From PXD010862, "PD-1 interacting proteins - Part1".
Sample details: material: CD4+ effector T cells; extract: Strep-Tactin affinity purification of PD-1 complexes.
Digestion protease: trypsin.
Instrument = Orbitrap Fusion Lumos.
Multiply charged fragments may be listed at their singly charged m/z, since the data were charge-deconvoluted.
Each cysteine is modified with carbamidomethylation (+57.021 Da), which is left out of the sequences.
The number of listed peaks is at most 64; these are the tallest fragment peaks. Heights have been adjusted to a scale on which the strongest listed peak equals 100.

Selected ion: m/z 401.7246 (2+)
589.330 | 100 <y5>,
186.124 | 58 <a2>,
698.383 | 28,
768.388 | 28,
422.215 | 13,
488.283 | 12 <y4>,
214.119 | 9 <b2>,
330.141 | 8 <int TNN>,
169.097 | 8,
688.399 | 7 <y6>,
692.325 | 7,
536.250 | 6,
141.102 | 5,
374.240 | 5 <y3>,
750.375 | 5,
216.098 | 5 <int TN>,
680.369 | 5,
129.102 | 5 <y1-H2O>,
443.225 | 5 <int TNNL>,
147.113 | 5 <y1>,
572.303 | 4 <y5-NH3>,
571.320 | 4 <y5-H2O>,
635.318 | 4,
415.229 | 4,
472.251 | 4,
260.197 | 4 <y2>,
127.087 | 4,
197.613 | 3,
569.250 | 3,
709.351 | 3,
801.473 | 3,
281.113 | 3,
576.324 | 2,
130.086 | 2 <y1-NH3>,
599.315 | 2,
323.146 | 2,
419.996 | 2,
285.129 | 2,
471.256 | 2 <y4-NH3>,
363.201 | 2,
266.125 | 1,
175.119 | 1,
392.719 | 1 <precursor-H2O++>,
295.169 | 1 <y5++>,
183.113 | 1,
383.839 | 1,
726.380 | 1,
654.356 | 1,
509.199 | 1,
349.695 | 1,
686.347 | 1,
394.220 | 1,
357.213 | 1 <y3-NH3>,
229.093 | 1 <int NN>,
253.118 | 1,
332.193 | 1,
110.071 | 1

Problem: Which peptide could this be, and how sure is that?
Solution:
1. NVTNNLK: confident

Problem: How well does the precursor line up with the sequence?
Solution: m/z (calc) = 401.7245; error = +0.2 ppm.

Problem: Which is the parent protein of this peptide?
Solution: Tropomyosin alpha-3 chain (Tpm3, P21107), residues 200 to 206 (shared; other genes: 1).